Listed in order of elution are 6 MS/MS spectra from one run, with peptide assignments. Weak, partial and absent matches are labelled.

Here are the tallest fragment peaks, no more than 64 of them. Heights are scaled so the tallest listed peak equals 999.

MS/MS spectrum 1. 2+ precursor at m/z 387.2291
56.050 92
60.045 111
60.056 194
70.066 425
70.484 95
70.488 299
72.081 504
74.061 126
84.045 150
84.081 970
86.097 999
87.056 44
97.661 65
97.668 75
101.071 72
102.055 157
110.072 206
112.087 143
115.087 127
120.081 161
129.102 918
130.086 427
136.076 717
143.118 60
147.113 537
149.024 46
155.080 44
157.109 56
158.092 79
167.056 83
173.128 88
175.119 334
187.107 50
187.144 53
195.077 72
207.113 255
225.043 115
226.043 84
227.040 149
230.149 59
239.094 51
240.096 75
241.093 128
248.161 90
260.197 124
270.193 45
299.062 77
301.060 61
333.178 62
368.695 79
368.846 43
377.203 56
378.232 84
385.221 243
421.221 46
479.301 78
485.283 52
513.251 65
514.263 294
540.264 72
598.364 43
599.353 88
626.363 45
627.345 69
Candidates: unidentified
Precursor neutral mass: 772.444 Da

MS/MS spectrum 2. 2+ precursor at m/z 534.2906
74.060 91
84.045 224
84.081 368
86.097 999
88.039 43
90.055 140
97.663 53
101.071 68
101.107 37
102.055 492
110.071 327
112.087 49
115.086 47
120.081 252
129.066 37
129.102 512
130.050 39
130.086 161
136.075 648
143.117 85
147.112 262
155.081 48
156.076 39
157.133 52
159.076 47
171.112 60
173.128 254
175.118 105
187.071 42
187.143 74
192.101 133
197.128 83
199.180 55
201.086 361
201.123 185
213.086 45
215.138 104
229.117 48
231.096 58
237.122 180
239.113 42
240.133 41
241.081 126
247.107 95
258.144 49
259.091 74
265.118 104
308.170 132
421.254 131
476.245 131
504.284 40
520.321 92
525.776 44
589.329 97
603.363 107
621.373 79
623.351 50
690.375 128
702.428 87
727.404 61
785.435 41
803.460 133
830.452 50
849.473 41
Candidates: {"VAHLVTVEEA": "fairly confident, 90%"}
Precursor neutral mass: 1066.567 Da
Explained peaks:
| m/z | ion |
|---|---|
| 74.060 | imm. T |
| 84.045 | imm. E-18 |
| 86.097 | imm. L/I |
| 90.055 | y1 |
| 102.055 | imm. E |
| 110.071 | imm. H |
| 143.117 | a2 |
| 171.112 | b2 |
| 201.086 | y2-18 |
| 308.170 | b3 |
| 421.254 | b4 |
| 520.321 | b5 |
| 525.776 | parent-17(2+) |
| 603.363 | b6-18 |
| 621.373 | b6 |
| 702.428 | b7-18 |
| 849.473 | b8 |

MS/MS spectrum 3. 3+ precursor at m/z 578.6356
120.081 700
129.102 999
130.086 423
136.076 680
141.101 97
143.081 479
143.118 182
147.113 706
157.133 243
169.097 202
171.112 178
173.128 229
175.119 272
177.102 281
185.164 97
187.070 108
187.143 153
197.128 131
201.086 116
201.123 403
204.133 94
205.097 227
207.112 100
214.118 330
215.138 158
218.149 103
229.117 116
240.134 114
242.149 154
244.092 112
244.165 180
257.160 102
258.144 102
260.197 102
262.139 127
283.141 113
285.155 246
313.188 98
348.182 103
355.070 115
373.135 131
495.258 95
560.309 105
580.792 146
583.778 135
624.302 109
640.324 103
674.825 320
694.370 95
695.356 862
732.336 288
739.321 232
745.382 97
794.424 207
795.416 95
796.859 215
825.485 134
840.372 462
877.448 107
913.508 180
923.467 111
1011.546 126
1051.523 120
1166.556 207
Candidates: {"AAAAVALDGAEVPTGHQR": "confident, 99%"}
Precursor neutral mass: 1732.885 Da
Explained peaks:
| m/z | ion |
|---|---|
| 143.081 | b2 |
| 175.119 | y1 |
| 214.118 | b3 |
| 242.149 | internal AAV |
| 244.092 | internal DGA |
| 257.160 | a4 |
| 285.155 | b4 |
| 313.188 | internal AAAV |
| 348.182 | y6(2+) |
| 373.135 | internal DGAE |
| 583.778 | y11(2+) |
| 640.324 | y12(2+) |
| 695.356 | y6 |
| 794.424 | y7 |
| 923.467 | y8 |
| 1051.523 | y10 |
| 1166.556 | y11 |

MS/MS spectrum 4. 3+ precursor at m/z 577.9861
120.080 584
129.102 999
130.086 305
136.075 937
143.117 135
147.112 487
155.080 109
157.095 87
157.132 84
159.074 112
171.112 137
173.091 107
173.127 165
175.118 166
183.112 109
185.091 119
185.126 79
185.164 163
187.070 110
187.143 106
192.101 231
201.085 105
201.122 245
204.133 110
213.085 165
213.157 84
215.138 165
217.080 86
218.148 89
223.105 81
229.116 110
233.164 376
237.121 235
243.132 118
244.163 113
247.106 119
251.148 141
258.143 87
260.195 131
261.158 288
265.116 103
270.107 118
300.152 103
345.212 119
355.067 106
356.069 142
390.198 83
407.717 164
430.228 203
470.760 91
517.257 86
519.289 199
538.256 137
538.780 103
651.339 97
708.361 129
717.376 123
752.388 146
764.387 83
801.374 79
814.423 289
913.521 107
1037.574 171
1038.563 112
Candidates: {"YTFIVAPHANKTEIK": "leaning, 75%"}
Precursor neutral mass: 1730.936 Da
Explained peaks:
| m/z | ion |
|---|---|
| 120.080 | imm. F |
| 129.102 | y1-18 |
| 130.086 | y1-17 |
| 136.075 | imm. Y |
| 147.112 | y1 |
| 237.121 | a2 |
| 247.106 | b2-18 |
| 260.195 | y2 |
| 265.116 | b2 |
| 470.760 | y8(2+) |
| 519.289 | y9(2+) |
| 1037.574 | y9 |

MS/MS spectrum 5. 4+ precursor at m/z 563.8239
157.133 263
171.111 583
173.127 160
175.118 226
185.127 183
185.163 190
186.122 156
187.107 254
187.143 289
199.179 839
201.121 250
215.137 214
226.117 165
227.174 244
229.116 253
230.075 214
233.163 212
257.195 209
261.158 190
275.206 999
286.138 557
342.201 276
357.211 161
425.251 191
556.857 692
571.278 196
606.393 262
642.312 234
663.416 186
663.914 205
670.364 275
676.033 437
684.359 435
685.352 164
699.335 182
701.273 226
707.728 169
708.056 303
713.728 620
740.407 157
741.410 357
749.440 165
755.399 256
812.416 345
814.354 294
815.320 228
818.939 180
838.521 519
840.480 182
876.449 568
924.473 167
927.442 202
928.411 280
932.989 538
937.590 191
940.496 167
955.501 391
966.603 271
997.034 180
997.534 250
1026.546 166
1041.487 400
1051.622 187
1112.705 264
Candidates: no peptide assigned
Precursor neutral mass: 2251.266 Da

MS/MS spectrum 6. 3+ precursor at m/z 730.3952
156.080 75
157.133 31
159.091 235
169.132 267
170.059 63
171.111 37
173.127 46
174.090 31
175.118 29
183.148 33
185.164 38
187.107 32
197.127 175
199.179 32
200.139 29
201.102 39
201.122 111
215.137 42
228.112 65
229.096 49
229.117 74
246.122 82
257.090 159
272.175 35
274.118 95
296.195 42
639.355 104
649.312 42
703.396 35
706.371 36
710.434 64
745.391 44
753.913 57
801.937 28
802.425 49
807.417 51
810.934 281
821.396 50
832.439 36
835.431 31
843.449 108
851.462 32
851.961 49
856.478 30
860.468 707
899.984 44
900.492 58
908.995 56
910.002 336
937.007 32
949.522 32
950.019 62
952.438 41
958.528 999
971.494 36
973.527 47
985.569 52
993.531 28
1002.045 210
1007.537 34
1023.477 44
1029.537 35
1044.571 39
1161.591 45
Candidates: {"WSPVVNTYTRPARLTSELV": "fairly confident, 90%"}
Precursor neutral mass: 2188.164 Da
Explained peaks:
| m/z | ion |
|---|---|
| 159.091 | imm. W |
| 169.132 | internal PV-28 |
| 197.127 | internal PV |
| 215.137 | internal LT |
| 246.122 | a2 |
| 274.118 | b2 |
| 296.195 | internal PVV |
| 639.355 | y17(3+) |
| 703.396 | y12(2+) |
| 753.913 | y13(2+) |
| 801.937 | y14-18(2+) |
| 802.425 | y14-17(2+) |
| 810.934 | y14(2+) |
| 851.462 | y15-18(2+) |
| 851.961 | y15-17(2+) |
| 860.468 | y15(2+) |
| 910.002 | y16(2+) |
| 949.522 | y17-18(2+) |
| 950.019 | y17-17(2+) |
| 958.528 | y17(2+) |
| 971.494 | b17-17(2+) |
| 985.569 | y9 |
| 993.531 | y18-17(2+) |
| 1002.045 | y18(2+) |

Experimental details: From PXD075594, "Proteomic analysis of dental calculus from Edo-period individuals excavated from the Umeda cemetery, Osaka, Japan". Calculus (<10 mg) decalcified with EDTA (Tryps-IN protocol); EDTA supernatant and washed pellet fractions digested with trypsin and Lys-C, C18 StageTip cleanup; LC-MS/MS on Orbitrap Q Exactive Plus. Sample details: organism: Homo sapiens; material: dental calculus (archaeological). Digestion of the proteins employed trypsin. Mass spectrometer Q Exactive Plus, fragmentation HCD.